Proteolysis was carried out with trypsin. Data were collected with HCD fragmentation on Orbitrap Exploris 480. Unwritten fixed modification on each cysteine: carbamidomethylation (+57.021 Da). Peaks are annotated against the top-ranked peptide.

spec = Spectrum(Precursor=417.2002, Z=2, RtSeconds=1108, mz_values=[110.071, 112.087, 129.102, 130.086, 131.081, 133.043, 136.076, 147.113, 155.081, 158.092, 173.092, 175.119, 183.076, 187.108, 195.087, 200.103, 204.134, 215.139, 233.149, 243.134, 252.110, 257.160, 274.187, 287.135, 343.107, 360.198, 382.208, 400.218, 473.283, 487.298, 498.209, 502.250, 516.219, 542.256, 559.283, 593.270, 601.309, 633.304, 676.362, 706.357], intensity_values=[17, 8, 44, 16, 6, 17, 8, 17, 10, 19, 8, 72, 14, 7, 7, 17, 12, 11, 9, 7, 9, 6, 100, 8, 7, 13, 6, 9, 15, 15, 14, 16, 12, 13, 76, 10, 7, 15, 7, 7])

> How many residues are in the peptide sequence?
Residues: 7.

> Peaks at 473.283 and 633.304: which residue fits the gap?
Here the gap is 160.021, a match for cysteine (C) with carbamidomethylation with its residue mass of 160.031.

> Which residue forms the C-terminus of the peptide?
Arginine, written R.

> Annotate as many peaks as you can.
175.119 -> y1 +R; 360.198 -> y3 +NA; 473.283 -> y4 +L; 633.304 -> y5 +C; 158.092 -> y1-NH3; 183.076 -> b2-H2O; 343.107 -> b3-H2O; 173.092 -> a2; 112.087 -> imm. R-NH3; 133.043 -> imm. C(cam)

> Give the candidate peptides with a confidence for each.
EACLNAR (95%)

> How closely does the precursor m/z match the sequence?
The calculated m/z is 417.2003, so the error is -0.3 ppm.

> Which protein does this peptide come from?
Calcium-transporting ATPase (ATP2A2, A0AAA9T933), residues 667 to 673 (shared; other genes: 1).

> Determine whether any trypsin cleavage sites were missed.
None.

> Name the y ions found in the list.
y1, y3, y4 and y5.